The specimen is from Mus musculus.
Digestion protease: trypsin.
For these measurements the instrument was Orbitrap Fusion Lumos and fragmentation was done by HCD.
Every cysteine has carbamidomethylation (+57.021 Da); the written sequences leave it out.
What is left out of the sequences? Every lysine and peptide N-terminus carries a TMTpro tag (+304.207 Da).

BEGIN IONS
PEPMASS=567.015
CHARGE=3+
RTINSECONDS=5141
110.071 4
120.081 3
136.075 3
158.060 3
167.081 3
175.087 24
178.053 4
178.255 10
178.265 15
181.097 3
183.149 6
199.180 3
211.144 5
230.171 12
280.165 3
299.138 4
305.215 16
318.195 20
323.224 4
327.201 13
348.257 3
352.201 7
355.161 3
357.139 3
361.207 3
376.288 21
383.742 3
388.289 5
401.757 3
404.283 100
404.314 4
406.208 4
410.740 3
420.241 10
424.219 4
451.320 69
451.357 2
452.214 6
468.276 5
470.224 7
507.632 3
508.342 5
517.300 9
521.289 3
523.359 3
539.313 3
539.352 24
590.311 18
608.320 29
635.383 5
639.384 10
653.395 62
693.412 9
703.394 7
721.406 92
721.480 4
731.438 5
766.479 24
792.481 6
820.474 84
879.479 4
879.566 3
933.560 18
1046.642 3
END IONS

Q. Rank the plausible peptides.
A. DTSLVILW[Oxidation]K [0.90]

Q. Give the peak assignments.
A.
ion	m/z
b4	721.406
b5	820.474
y1	451.320
y2	653.395
b3	608.320
y3	766.479
b6	933.560
b3-18	590.311
tag ion	305.215
y2^2	327.201
b1	420.241
a4	693.412
b4-18	703.394
a5	792.481
y2-18	635.383
b2	521.289
b7	1046.642
y4	879.566
y3^2	383.742